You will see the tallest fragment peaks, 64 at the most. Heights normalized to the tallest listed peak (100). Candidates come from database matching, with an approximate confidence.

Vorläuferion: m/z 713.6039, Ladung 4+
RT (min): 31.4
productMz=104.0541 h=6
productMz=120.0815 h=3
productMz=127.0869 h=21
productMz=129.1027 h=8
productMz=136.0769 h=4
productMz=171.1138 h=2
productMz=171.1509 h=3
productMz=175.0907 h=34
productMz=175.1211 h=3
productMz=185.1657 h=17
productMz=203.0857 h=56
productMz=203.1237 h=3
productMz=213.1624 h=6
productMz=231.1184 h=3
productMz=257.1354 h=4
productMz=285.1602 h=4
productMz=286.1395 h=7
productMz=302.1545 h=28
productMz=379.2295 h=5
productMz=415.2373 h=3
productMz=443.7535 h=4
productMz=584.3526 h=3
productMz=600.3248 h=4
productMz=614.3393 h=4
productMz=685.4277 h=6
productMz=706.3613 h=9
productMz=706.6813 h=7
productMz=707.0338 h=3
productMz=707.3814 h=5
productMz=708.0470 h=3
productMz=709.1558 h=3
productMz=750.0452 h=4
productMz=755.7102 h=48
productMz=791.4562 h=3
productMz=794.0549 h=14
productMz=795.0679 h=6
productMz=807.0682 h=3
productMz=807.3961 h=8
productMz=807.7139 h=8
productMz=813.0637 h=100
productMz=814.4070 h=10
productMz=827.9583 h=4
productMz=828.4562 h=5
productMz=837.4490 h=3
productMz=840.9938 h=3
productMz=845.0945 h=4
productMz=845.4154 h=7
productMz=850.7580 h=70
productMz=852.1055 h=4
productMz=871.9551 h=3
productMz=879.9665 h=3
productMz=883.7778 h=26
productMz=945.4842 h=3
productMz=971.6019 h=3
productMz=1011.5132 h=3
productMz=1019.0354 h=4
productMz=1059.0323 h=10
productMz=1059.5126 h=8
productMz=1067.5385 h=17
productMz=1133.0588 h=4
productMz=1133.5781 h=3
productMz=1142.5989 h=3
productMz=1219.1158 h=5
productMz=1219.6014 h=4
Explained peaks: y21 3+ at 813.0637; y22 3+ at 850.7580; b2 at 203.0857; y19 3+ at 755.7102; a2 at 175.0907; b3 at 302.1545; y23 3+ at 883.7778; VI-CO internal at 185.1657; y18 2+ at 1067.5385; y20 3+ at 794.0549; y18-NH3 2+ at 1059.0323; imm M at 104.0541; VI internal at 213.1624; y7 2+ at 379.2295; y8 2+ at 443.7535; y17 2+ at 1019.0354; imm Y at 136.0769; y19 2+ at 1133.0588; MV-CO internal at 203.1237; y1 at 175.1211; y15 2+ at 879.9665; imm F at 120.0815; MV internal at 231.1184; y16 2+ at 945.4842; b4 at 415.2373; IG internal at 171.1138
Best candidate: AMVIGDMPFMSYHISREEALRNAGR (confidence 90%)
Elemental formula: C122H195N37O36S3
Theoretical neutral mass: 2850.3728 Da
Precursor mass error: +4.8 ppm
Intensity explained: 71%
Bonds covered: 12 of 24
Source protein: 3-methyl-2-oxobutanoate hydroxymethyltransferase (panB, A0A1M6DZG1)
Position in protein: 81-105

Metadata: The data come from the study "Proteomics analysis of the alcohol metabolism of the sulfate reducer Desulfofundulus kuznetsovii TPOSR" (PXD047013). The sample comes from Desulfofundulus sp. TPOSR. Conditions of this sample: strain: TPOSR (DSM 110707); genome: GCF_011393055.1; material: cells; treatment: lactate (20 mM) as electron donor; time: mid-exponential phase. Digestion was done with trypsin. Instrument: Orbitrap Exploris 480, HCD.